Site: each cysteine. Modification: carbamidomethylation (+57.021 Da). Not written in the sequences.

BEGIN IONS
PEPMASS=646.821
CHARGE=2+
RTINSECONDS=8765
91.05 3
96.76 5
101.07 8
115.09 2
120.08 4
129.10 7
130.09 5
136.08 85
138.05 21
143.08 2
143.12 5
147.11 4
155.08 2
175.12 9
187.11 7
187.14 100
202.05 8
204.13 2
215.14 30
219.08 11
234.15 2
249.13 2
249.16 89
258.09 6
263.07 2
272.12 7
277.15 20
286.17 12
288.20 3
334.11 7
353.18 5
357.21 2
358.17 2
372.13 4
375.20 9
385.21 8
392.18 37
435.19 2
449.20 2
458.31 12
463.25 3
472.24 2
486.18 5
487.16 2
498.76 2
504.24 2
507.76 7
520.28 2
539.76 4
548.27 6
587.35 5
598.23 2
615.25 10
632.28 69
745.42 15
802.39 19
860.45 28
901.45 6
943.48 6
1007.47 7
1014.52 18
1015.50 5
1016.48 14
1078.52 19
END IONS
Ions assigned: 147.11: y1 +K, 375.20: y3 +NN, 632.28: y5 +PC, 802.39: y7 +GI, 901.45: y8 +V, 1016.48: y9 +D, 277.15: b2 +YI, 392.18: b3 +D, 548.27: b5 +VG, 129.10: y1-18, 130.09: y1-17, 358.17: y3-17, 615.25: y5-17, 249.16: a2, 520.28: a5, 258.09: internal-PC, 272.12: internal-DVG, 372.13: internal-PCN, 385.21: internal-IDVG, 486.18: internal-PCNN, 136.08: immonium Y
Best hit: YIDVGIPCNNK
Probability: 99%
Elemental formula: C56H89N15O18S | Monoisotopic mass: 1291.6231 Da | Bonds covered: 7 of 10 | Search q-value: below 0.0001 | Protein: Small ribosomal subunit protein uS2 (TRIADDRAFT_49917, B3RPX6) | Protein positions: 156-166 | Stretches of unproven order: Y1-I2, P7-C8

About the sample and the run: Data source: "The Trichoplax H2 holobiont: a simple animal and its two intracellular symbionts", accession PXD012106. This one is from Trichoplax sp. H2. Recorded for this sample: material: whole animals. Proteins were cut into peptides with trypsin. The mass spectrometer used was Q Exactive, with HCD as the fragmentation method.